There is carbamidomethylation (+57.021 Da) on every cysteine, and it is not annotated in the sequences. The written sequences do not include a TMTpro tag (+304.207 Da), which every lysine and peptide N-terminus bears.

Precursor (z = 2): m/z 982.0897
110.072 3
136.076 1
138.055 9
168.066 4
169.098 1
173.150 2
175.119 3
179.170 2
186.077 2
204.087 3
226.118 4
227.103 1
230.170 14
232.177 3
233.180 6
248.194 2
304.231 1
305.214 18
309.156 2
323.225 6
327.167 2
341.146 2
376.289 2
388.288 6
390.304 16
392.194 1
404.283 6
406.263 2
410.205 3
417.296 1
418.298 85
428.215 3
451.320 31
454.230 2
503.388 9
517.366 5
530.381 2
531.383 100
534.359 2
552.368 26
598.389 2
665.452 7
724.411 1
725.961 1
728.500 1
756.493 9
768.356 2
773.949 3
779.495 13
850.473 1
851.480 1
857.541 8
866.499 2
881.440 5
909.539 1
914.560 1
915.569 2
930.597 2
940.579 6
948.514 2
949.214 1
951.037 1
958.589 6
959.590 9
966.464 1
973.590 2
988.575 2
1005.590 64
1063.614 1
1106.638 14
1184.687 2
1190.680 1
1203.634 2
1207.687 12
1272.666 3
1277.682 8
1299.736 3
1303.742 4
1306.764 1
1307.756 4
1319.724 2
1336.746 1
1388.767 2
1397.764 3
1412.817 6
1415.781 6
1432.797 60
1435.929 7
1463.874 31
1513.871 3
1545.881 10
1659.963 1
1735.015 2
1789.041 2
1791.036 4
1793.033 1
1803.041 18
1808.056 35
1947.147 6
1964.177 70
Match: LLPQTTPENITK
Confidence: 0.99
Modifications: only the fixed ones; Backbone bonds with an ion: 9 of 11; Protein: F-actin-monooxygenase MICAL2 isoform X1 (MICAL2, A0A9F5J4M9); Precursor neutral mass: 1962.165 Da; Order not fixed by the main ion series: P3-Q4, P7-E8
Peak annotations: y1 +K (451.320), y2 +T (552.368), y3 +I (665.452), y4 +N (779.495), y6 +PE (1005.590), y7 +T (1106.638), y8 +T (1207.687), y10 +PQ (1432.797), y11 +L (1545.881), b1 +L (418.298), b2 +L (531.383), b4 +PQ (756.493), b5 +T (857.541), b6 +T (958.589), b8 +PE (1184.687), y2-H2O (534.359), y10-NH3 (1415.781), b6-H2O (940.579), a1 (390.304), a2 (503.388), a4 (728.500), a6 (930.597), internal PQ (226.118), internal PE (227.103), internal PQT-H2O (309.156), internal PQT (327.167), internal PEN (341.146), internal PQTT (428.215), internal PENI (454.230), tag ion (305.214)

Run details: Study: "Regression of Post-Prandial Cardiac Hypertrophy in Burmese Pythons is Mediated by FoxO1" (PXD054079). This sample is of Python bivittatus origin. Experimental condition: material: heart ventricle tissue; mixed: pooled feeding timepoints (TMT multiplex). Enzymatic digestion was performed using trypsin. Mass spectrometer: Q Exactive HF-X. Fragments with a clear isotope pattern were recalculated as singly charged ions.